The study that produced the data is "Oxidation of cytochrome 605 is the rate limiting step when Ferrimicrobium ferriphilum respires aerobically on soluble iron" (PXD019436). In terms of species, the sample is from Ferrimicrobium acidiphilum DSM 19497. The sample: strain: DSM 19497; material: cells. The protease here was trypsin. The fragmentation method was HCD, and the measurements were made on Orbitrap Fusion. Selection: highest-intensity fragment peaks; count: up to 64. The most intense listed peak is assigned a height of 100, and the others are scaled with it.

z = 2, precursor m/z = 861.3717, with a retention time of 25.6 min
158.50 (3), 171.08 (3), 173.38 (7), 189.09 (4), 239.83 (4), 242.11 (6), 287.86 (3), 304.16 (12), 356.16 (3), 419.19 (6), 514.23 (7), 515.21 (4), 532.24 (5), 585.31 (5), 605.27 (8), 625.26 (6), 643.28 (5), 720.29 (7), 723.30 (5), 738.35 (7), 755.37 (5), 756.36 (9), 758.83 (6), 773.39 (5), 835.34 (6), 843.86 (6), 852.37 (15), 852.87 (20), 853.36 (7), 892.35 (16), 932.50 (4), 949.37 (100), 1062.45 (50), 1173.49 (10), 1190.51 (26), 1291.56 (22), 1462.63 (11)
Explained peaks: {"y2": 304.16, "y3": 419.19, "y4": 605.27, "y5": 720.29, "y6": 835.34, "y7": 892.35, "y8": 949.37, "y9": 1062.45, "y10": 1190.51, "y11": 1291.56, "y13": 1462.63, "b2": 189.09, "b6": 532.24, "b8": 773.39, "y10-NH3": 1173.49, "y13-NH3²⁺": 723.30, "y14-NH3²⁺": 758.83, "b2-H2O": 171.08, "b3-H2O": 242.11, "b6-H2O": 514.23, "b6-NH3": 515.21, "b7-NH3": 643.28, "b8-H2O": 755.37, "b8-NH3": 756.36, "precursor-H2O²⁺": 852.37, "precursor-NH3²⁺": 852.87}
Candidate sequences:
- STAGNTQLGGDDWDQ(+0.98)R, high, 99%
Modified residues: deamidation on Q15; Formula: C69H104N22O30; Monoisotopic mass: 1720.7289 Da; Precursor error: -0.0 ppm; Backbone bonds with an ion: 12 of 15; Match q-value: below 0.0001; Protein: Chaperone protein DnaK (dnaK, A0A0D8FY77); Position in protein: 192-207; Taxon: Ferrimicrobium acidiphilum; Stretches of unproven order: S1-T2, G4-N5, Q15-R16